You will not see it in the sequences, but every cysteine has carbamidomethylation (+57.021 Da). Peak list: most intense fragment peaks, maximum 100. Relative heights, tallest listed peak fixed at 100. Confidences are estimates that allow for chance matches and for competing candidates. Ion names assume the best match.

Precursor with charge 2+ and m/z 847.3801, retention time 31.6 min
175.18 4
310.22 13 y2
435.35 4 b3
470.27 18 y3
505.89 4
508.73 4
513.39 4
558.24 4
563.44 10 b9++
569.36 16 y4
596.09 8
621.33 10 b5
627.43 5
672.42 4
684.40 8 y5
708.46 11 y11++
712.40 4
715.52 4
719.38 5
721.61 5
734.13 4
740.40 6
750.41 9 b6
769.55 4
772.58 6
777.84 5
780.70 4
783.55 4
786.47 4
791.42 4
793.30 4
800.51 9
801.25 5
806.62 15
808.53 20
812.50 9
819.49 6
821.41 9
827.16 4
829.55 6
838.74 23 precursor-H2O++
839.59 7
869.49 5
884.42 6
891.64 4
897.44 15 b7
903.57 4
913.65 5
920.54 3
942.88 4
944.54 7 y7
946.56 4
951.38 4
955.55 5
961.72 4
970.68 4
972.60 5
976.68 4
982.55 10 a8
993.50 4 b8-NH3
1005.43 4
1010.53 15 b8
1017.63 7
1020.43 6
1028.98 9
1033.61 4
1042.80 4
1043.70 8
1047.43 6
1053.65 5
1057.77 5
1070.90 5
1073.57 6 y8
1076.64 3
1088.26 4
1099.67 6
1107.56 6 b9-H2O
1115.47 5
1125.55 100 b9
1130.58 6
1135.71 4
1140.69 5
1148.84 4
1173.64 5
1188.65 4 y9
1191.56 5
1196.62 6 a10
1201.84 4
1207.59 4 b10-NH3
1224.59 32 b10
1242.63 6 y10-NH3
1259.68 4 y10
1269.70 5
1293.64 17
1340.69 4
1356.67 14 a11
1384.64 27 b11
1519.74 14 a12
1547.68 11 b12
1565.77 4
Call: YDRADEFLDVCYK
Chance of being right: 99%
Modifications: only the fixed ones
Calculated mass: 1692.7454 Da
Intensity explained: 51%

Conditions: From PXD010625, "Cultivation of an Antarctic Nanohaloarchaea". The sample: run type: fraction series; organism: Candidatus Nanohaloarchaeum antarcticus with Halorubrum lacusprofundi (enrichment co-culture); material: cells (whole cell protein extract); extract: SDS-PAGE gel slice, in-gel trypsin digest; fraction: gel slice 52-95 kDa. Proteins were digested with trypsin. Note that the instrument was Orbitrap Fusion Lumos. Expect fragment mass errors of up to 0.5 m/z.